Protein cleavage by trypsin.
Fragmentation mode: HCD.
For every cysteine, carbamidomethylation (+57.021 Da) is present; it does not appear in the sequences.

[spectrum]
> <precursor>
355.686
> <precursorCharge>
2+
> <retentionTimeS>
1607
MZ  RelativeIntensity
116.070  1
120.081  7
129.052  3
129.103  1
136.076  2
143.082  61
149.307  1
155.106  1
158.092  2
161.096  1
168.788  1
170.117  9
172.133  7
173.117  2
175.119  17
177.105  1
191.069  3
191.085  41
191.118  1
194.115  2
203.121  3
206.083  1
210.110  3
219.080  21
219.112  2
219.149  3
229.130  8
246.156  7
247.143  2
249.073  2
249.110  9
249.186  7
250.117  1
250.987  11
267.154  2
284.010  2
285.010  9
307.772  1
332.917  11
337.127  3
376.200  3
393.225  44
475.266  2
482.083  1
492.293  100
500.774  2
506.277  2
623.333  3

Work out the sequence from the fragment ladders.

The 2+ precursor ion, m/z 355.686, has neutral mass 709.357 Da.

From a start of water plus a proton (19.018), the y ions read from the C-terminal end:
y1 175.119: +156.101 = R
y2 246.156: +71.037 = A
y3 393.225: +147.069 = F
y4 492.293: +99.068 = V
y5 623.333: +131.040 = M
Difference between MH+ and the last y ion: 87.03 = S

Spectrum assigned to SMVFAR (calc. 709.358 Da).

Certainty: almost certain, 99%
Matched peaks: y1 (175.119); y2 (246.156); y3 (393.225); y4 (492.293); y5 (623.333); b2 (219.080); y1-17 (158.092); y2-17 (229.130); y3-17 (376.200); y4-17 (475.266); a2 (191.085); int FA-28 (191.118); int FA (219.112); int VF-28 (219.149); int VF (247.143); Imm-F (120.081)